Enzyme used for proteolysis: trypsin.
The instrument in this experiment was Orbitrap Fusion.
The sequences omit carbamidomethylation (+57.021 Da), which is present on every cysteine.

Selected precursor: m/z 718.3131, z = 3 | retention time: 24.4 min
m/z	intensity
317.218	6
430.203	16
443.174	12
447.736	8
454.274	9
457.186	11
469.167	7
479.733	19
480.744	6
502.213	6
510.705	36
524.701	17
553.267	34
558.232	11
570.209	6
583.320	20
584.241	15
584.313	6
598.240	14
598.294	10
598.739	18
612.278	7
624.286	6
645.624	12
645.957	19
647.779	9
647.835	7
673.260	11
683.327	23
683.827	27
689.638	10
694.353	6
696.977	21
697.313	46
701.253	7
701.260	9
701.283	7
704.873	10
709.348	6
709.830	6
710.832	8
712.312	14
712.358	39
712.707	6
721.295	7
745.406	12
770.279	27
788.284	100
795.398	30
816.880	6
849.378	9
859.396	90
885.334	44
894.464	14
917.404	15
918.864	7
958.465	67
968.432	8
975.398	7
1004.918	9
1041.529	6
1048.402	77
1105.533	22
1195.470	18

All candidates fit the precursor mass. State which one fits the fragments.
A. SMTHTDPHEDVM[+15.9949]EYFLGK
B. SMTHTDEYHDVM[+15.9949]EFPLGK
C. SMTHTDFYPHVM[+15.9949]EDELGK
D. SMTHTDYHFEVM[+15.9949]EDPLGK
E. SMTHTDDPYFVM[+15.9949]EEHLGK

Choose E, SMTHTDDPYFVM[+15.9949]EEHLGK. b and y ions matched: 7 for A, 7 for B, 7 for C, 7 for D and 26 for E.

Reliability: almost certain
Assignments: {"317.22": "y3", "430.20": "y7 2+", "443.17": "b8 2+", "447.74": "y8-CH4SO 2+", "454.27": "y4", "457.19": "b4", "469.17": "int HTDD", "479.73": "y8 2+", "524.70": "b9 2+", "553.27": "y9 2+", "558.23": "b5", "583.32": "y5", "598.24": "b10 2+", "598.74": "b10 2+ isotope", "645.62": "y16 3+", "645.96": "y16 3+ isotope", "647.78": "b11 2+", "673.26": "b6", "683.33": "y11 2+", "683.83": "y11 2+ isotope", "694.35": "y6-H2O", "696.98": "p-CH4SO 3+", "697.31": "p-CH4SO 3+ isotope", "712.31": "p-H2O 3+", "712.36": "y6", "721.30": "b12 2+", "770.28": "b7-H2O", "788.28": "b7", "795.40": "y7-CH4SO", "859.40": "y7", "885.33": "b8", "894.46": "y8-CH4SO", "917.40": "y15 2+", "918.86": "b15 2+", "958.47": "y8", "975.40": "b16 2+", "1041.53": "y9-CH4SO", "1048.40": "b9", "1105.53": "y9", "1195.47": "b10"}